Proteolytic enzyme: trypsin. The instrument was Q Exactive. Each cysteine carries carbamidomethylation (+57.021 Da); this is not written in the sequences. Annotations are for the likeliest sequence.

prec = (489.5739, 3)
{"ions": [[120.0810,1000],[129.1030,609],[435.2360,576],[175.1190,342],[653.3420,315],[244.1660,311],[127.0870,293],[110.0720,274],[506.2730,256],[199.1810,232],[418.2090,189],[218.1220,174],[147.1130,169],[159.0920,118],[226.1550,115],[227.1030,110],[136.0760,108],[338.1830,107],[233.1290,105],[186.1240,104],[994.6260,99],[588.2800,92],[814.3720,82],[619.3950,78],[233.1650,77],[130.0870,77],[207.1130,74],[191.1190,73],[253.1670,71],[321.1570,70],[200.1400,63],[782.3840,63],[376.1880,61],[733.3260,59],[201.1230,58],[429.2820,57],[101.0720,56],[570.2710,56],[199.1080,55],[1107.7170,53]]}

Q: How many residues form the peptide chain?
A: The peptide is 12 residues long.

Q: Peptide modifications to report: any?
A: No modification to report.

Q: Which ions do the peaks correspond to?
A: [(175.1190, "y1"), (338.1830, "y2"), (435.2360, "y3"), (218.1220, "y3++"), (506.2730, "y4"), (653.3420, "y5"), (782.3840, "y6"), (200.1400, "b2"), (588.2800, "b5"), (814.3720, "b7"), (321.1570, "y2-NH3"), (418.2090, "y3-NH3"), (570.2710, "b5-H2O"), (199.1080, "int. PE-CO"), (227.1030, "int. PE"), (120.0810, "Imm-F"), (136.0760, "Imm-Y"), (159.0920, "Imm-W")]

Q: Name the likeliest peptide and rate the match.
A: AKWDSPEFAPYR (0.99)

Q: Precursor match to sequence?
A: m/z (calc) = 489.5736; error = +0.6 ppm.

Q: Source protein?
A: Enolase-phosphatase E1 (utr4, Q7SBS7), residues 39 to 50.

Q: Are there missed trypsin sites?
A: 1, on the C-terminal side of K2.

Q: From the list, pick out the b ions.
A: b2, b5 and b7.